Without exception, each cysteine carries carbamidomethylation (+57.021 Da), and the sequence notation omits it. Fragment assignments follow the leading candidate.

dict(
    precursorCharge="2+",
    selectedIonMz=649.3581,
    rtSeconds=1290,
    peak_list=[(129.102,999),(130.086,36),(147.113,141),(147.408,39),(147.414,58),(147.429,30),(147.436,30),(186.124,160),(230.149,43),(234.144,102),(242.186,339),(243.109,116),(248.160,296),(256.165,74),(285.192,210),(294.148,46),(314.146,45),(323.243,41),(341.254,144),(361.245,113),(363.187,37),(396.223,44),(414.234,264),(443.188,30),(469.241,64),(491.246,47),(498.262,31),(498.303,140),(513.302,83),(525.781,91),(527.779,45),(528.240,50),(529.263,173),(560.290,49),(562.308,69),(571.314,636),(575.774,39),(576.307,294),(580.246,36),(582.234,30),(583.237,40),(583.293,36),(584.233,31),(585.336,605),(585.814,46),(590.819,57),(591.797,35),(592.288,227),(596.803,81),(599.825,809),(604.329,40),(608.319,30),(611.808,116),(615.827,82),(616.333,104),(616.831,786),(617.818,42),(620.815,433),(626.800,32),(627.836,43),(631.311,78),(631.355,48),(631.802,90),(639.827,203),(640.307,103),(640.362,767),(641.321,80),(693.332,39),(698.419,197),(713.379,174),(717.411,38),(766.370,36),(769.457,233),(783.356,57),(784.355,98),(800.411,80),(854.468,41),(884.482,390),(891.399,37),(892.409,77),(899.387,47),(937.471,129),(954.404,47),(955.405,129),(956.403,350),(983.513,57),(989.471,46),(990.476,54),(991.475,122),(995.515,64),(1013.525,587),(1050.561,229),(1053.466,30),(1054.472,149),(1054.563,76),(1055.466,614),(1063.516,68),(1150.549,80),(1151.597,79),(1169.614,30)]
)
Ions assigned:
m/z 147.113: y1 +K
m/z 248.160: y2 +T
m/z 361.245: y3 +L
m/z 498.303: y4 +H
m/z 585.336: y5 +S
m/z 698.419: y6 +L
m/z 769.457: y7 +A
m/z 884.482: y8 +D
m/z 1013.525: y9 +E
m/z 571.314: y10++ +K
m/z 599.825: y11++ +G
m/z 285.192: b3 +VGK
m/z 414.234: b4 +E
m/z 529.263: b5 +D
m/z 713.379: b7 +AL
m/z 800.411: b8 +S
m/z 937.471: b9 +H
m/z 469.241: b9++
m/z 1050.561: b10 +L
m/z 525.781: b10++
m/z 1151.597: b11 +T
m/z 576.307: b11++
m/z 130.086: y1-NH3
m/z 230.149: y2-H2O
m/z 995.515: y9-H2O
m/z 498.262: y9-H2O++
m/z 562.308: y10-H2O++
m/z 590.819: y11-H2O++
m/z 396.223: b4-H2O
m/z 129.102: a2
m/z 186.124: internal GK
Sequence: VGKEDALSHLTK
Estimated confidence: secure
Could also be: none
Mods: none; Molecular formula: C56H96N16O19; Calculated monoisotopic mass: 1296.7038 Da; Error: -1.6 ppm; Residues whose order the peaks leave open: none

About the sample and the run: Sample conditions: run type: standard. The method of fragmentation was HCD. These are synthetic peptides, not a digest.